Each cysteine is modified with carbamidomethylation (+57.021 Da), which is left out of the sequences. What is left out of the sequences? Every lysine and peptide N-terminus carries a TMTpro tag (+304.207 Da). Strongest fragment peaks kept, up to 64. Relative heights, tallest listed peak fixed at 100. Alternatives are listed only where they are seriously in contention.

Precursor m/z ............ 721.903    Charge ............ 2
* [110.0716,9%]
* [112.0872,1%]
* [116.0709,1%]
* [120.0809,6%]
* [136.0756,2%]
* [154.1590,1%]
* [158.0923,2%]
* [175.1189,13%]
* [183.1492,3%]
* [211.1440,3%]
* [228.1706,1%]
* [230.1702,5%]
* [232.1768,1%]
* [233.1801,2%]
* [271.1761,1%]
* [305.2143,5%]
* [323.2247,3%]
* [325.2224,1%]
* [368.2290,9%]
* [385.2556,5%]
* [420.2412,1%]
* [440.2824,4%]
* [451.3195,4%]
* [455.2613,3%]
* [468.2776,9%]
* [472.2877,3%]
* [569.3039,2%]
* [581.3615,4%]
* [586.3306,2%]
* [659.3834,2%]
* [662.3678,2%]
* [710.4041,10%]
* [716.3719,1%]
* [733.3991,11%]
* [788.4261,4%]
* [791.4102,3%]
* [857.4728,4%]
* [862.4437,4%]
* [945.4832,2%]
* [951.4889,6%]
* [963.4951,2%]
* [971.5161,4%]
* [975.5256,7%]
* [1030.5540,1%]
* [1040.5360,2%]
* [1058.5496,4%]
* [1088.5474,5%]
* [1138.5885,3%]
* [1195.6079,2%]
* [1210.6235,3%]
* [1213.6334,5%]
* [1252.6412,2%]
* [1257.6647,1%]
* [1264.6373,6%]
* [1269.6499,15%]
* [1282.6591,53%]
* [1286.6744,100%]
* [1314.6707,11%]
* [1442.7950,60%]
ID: YLEFNSPLR, 0.99
PTMs: only the fixed ones
Explained intensity: 41%
Cleavages seen: 7 of 8
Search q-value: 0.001
From protein: Glutathione hydrolase 5 proenzyme isoform X1 (GGT5, A0A9F5J2L0)
Residues: 145-153
Species: Python bivittatus
Neutral mass: 1441.791 Da
Fragment ions: [(112.09, "imm. R-NH3"), (120.08, "imm. F"), (136.08, "imm. Y"), (158.09, "y1-NH3"), (175.12, "y1"), (271.18, "y2-NH3"), (305.21, "tag ion"), (368.23, "y3-NH3"), (385.26, "y3"), (440.28, "a1"), (455.26, "y4-NH3"), (468.28, "b1"), (472.29, "y4"), (569.30, "y5-NH3"), (581.36, "b2"), (586.33, "y5"), (710.40, "b3"), (716.37, "y6-NH3"), (733.40, "y6"), (857.47, "b4"), (862.44, "y7"), (971.52, "b5"), (975.53, "y8"), (1030.55, "a6"), (1040.54, "b6-H2O"), (1058.55, "b6"), (1442.80, "p")]

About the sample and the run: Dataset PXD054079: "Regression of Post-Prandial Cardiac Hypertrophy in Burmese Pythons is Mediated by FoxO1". Derived from Python bivittatus. Recorded for this sample: material: heart ventricle tissue; mixed: pooled feeding timepoints (TMT multiplex). Digested with trypsin. The data come from Q Exactive HF-X. Fragment peaks have been charge-reduced to 1+ wherever their charge could be determined.